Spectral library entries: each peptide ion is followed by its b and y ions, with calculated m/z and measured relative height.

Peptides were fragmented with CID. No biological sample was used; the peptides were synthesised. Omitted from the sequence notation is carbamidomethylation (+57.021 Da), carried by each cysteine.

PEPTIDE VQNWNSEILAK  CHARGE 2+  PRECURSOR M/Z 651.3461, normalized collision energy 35
[218.15, 5] y_2
[228.13, 20] b_2
[331.23, 10] y_3
[342.18, 8] b_3
[444.32, 7] y_4
[528.26, 8] b_4
[537.78, 5] y_9(2+)
[573.36, 5] y_5
[601.81, 15] y_10(2+)
[642.30, 28] b_5
[660.39, 10] y_6
[774.44, 28] y_7
[858.37, 2] b_7
[960.51, 23] y_8
[971.46, 5] b_8
[1074.56, 100] y_9
[1084.54, 5] b_9
[1155.58, 6] b_10

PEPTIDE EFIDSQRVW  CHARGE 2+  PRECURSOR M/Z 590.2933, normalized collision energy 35
[205.10, 86] y_1
[277.12, 27] b_2
[304.17, 26] y_2
[390.20, 12] b_3
[395.70, 2] y_6(2+)
[438.71, 6] b_7(2+)
[452.24, 19] y_7(2+)
[460.27, 48] y_3
[488.25, 49] b_8(2+)
[505.23, 10] b_4
[525.77, 10] y_8(2+)
[675.36, 44] y_5
[720.32, 8] b_6
[790.38, 88] y_6
[876.42, 14] b_7
[903.47, 36] y_7
[975.49, 100] b_8
[1050.54, 1] y_8

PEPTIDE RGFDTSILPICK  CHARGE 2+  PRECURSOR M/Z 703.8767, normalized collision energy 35
[307.14, 20] y_2
[361.20, 1] b_3
[372.23, 2] y_6(2+)
[389.20, 2] b_7(2+)
[420.23, 2] y_3
[445.74, 1] b_8(2+)
[466.27, 2] y_8(2+)
[476.23, 28] b_4
[494.27, 4] b_9(2+)
[517.28, 58] y_4
[577.27, 1] b_5
[630.36, 10] y_5
[664.30, 2] b_6
[743.45, 2] y_6
[777.39, 16] b_7
[830.48, 2] y_7
[890.47, 100] b_8
[931.53, 27] y_8
[987.53, 2] b_9
[1100.61, 32] b_10
[1250.64, 1] y_11
[1260.64, 8] b_11

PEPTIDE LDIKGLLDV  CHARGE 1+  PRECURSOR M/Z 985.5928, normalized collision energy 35
[342.20, 3] b_3
[459.28, 1] y_4
[470.30, 6] b_4
[516.30, 2] y_5
[527.32, 9] b_5
[640.40, 45] b_6
[644.40, 15] y_6
[753.49, 72] b_7
[757.48, 100] y_7
[868.51, 90] b_8
[872.51, 2] y_8

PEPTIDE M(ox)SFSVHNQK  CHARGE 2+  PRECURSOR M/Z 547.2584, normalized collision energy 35
[235.07, 50] b_2
[275.17, 11] y_2
[382.14, 33] b_3
[389.21, 39] y_3
[430.22, 39] y_7(2+)
[469.18, 17] b_4
[473.74, 17] y_8(2+)
[474.21, 39] b_8(2+)
[526.27, 100] y_4
[568.24, 6] b_5
[625.34, 22] y_5
[705.30, 39] b_6
[712.37, 61] y_6
[819.35, 17] b_7
[859.44, 56] y_7
[946.47, 22] y_8
[947.40, 22] b_8

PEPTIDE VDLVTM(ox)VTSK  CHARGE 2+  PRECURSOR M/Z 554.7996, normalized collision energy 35
[215.10, 10] b_2
[234.14, 7] y_2
[328.19, 27] b_3
[335.19, 8] y_3
[427.26, 24] b_4
[434.26, 6] y_4
[447.75, 19] y_8(2+)
[505.27, 6] y_9(2+)
[528.30, 5] b_5
[581.30, 12] y_5
[675.34, 4] b_6
[682.34, 100] y_6
[774.41, 7] b_7
[781.41, 36] y_7
[875.45, 8] b_8
[894.50, 28] y_8
[962.49, 3] b_9
[1009.52, 5] y_9

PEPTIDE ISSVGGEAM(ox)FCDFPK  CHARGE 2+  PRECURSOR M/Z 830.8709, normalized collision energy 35
[244.17, 10] y_2
[288.16, 1] b_3
[387.22, 3] b_4
[391.23, 18] y_3
[444.25, 4] b_5
[480.70, 2] y_7(2+)
[501.27, 2] b_6
[506.26, 11] y_4
[516.22, 1] y_8(2+)
[609.25, 4] y_10(2+)
[630.31, 8] b_7
[637.76, 23] y_11(2+)
[666.29, 26] y_5
[687.30, 36] y_12(2+)
[701.35, 6] b_8
[730.81, 59] y_13(2+)
[774.33, 21] y_14(2+)
[813.36, 54] y_6
[848.38, 5] b_9
[960.40, 34] y_7
[995.45, 6] b_10
[1031.43, 67] y_8
[1155.48, 6] b_11
[1160.48, 17] y_9
[1217.50, 49] y_10
[1270.51, 24] b_12
[1274.52, 100] y_11
[1373.59, 6] y_12
[1417.58, 24] b_13
[1460.62, 4] y_13